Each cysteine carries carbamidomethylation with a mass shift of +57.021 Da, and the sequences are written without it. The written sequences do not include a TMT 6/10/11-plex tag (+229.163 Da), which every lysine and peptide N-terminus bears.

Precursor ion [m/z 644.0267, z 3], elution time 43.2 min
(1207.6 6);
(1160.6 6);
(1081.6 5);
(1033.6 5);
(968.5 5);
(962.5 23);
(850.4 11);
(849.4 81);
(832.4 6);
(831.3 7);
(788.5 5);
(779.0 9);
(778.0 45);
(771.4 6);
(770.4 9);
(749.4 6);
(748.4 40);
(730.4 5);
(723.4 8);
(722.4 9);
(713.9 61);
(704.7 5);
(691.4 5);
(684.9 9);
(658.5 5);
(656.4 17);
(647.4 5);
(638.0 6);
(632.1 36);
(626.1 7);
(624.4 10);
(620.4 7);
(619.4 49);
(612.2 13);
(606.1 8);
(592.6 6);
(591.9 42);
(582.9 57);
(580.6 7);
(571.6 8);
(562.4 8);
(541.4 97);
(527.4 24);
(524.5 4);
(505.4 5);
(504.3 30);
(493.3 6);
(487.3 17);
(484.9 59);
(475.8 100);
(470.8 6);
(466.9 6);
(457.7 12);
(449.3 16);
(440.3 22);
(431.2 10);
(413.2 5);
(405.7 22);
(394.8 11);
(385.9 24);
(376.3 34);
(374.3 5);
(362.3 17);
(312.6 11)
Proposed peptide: GSIHVSSAITEDQK (confidence 99%)
Modified residues: only the fixed ones; Formula: C77[13C]8H142N20[15N]2O28; Theoretical neutral mass: 1929.0573 Da; Precursor mass error: +0.5 ppm; Matched intensity: 77%; Organism: Homo sapiens; Measured neutral mass: 1929.058 Da
Peak identities: {"312.6": "b4++", "362.3": "b5++", "374.3": "b2+", "376.3": "y1+", "405.7": "b6++", "440.3": "b7-H2O++", "449.3": "b7++", "475.8": "b8-H2O++", "484.9": "b8++", "487.3": "b3+", "504.3": "y2+", "505.4": "y2+ isotope", "541.4": "b9++", "582.9": "b10-H2O++", "591.9": "b10++", "619.4": "y3+", "620.4": "y3+ isotope", "624.4": "b4+", "647.4": "b11-H2O++", "656.4": "b11++", "713.9": "b12++", "722.4": "y11++", "723.4": "b5+", "730.4": "y4-H2O+", "748.4": "y4+", "749.4": "y4+ isotope", "778.0": "b13++", "831.3": "y5-H2O+", "849.4": "y5+", "850.4": "y5+ isotope", "962.5": "y6+", "968.5": "b8+", "1033.6": "y7+", "1081.6": "b9+", "1207.6": "y9+"}

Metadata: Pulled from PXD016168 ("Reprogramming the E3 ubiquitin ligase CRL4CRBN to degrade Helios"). The sample under study is from Homo sapiens. The sample: run type: fraction series; strain: Jurkat; material: cells; health: T-cell acute lymphoblastic leukemia cell line; time: 4 hours; tmt channels: vehicle (DMSO) x3, ALV1 1 µM, ALV2 1 µM; fraction: 2. Protein digestion was performed with trypsin. Mass spectrometer Orbitrap Fusion Lumos, fragmentation CID. Fragment masses are of low resolution, good to about 0.5 m/z.